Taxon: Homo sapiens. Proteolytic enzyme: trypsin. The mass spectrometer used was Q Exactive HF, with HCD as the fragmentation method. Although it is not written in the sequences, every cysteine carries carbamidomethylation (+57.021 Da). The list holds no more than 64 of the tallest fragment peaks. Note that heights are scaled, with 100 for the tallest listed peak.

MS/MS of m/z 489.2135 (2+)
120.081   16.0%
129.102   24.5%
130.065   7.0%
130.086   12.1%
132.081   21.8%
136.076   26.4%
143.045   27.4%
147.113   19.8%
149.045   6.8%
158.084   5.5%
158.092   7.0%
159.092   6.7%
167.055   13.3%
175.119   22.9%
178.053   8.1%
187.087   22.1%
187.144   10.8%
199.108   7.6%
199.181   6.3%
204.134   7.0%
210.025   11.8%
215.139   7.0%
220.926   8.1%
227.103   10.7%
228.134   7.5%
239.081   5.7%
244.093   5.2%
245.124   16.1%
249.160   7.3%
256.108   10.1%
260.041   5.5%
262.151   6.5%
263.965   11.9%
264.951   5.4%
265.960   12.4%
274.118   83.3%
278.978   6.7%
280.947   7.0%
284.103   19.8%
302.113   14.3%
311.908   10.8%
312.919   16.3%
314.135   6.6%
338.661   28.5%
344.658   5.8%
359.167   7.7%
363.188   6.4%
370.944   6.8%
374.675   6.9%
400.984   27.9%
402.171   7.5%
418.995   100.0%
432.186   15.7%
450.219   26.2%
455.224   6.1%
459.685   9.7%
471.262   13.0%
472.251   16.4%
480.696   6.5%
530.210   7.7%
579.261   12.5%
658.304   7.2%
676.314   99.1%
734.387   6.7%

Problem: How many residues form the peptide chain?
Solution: The peptide has 8 residues.

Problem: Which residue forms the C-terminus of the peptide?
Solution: Residue: lysine (K).

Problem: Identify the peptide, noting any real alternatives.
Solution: DWPESSEK
Confidence in the match: high

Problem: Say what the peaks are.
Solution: 147.113 = y1 +K | 363.188 = y3 +SE | 450.219 = y4 +S | 579.261 = y5 +E | 676.314 = y6 +P | 338.661 = y6²⁺ | 302.113 = b2 +DW | 129.102 = y1-H2O | 130.086 = y1-NH3 | 658.304 = y6-H2O | 284.103 = b2-H2O | 274.118 = a2 | 480.696 = prec-NH3²⁺ | 314.135 = PES internal | 530.210 = PESSE internal | 159.092 = imm(W)

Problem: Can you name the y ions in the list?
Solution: y1, y3, y4, y5 and y6.